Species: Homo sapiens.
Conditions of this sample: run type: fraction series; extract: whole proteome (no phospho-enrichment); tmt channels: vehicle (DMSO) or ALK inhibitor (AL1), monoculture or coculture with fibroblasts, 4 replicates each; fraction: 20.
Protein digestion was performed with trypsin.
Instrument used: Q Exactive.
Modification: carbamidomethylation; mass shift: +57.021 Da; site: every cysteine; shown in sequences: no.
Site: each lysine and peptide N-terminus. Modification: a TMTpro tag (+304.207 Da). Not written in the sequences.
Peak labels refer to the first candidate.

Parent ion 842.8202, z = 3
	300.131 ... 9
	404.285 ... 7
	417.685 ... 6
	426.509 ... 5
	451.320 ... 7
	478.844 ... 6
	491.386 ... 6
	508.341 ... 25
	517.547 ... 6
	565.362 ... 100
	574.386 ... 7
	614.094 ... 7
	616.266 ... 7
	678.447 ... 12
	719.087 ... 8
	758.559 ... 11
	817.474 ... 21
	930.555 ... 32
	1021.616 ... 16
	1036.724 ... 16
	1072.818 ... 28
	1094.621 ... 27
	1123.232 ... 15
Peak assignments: 300.131 internal-NGQ | 404.285 b1 | 451.320 y1 | 508.341 y2 | 565.362 y3 | 574.386 b3 | 678.447 y4 | 817.474 b5 | 930.555 b6 | 1021.616 y7
Proposed peptides:
  VGLNELYNGQILETIGGK (prob. 99%)
Elemental formula: C101[13C]14H190N24[15N]4O34 | Mass error: +1.5 ppm | Explained intensity: 62% | Cleavages seen: 9 of 17 | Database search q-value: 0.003 | Protein match: Periostin (POSTN, Q15063) | Residues: 438-455 | Order not shown by the fragments: G2-L3, N4-E5, Y7-I11, L12-T14